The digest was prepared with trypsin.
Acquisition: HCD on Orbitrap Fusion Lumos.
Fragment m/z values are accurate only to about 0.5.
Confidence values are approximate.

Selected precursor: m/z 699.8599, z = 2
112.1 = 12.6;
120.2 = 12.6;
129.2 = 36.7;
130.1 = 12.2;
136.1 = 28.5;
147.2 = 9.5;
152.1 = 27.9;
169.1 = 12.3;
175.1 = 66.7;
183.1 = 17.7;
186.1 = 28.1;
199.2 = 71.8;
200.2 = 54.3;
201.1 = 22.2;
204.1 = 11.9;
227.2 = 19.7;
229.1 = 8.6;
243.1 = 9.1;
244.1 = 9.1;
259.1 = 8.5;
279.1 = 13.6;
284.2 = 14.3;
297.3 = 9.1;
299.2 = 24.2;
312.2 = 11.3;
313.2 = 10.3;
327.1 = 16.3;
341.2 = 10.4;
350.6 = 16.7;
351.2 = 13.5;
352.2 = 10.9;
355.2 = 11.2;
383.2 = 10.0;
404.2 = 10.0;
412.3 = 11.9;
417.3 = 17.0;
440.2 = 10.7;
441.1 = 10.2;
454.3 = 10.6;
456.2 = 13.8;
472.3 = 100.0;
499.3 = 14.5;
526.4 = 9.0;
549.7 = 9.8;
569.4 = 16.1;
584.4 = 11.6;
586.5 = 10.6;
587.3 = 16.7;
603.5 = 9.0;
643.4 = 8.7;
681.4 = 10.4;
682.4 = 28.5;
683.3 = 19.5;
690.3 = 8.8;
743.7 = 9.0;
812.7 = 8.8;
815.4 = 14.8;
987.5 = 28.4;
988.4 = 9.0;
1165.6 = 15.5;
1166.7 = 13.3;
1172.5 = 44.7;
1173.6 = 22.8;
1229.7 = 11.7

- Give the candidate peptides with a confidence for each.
  LIGQGDDPWGGKR - 99%

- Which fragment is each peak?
  175.1	y1
417.3	y4
603.5	y5
815.4	y7
987.5	y9
1172.5	y11
643.4	y12 2+
227.2	b2
284.2	b3
412.3	b4
584.4	b6
681.4	b7-H2O
199.2	a2
682.4	b7-NH3 or y6-H2O
988.4	y9 isotope
1173.6	y11 isotope

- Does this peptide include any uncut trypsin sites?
  The enzyme failed to cut after K12, giving a count of 1.

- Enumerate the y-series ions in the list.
  y1, y4, y5, y7, y9, y11 and y12.

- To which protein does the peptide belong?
  Protein YceI (yceI, P0A8X3), residues 140 to 152.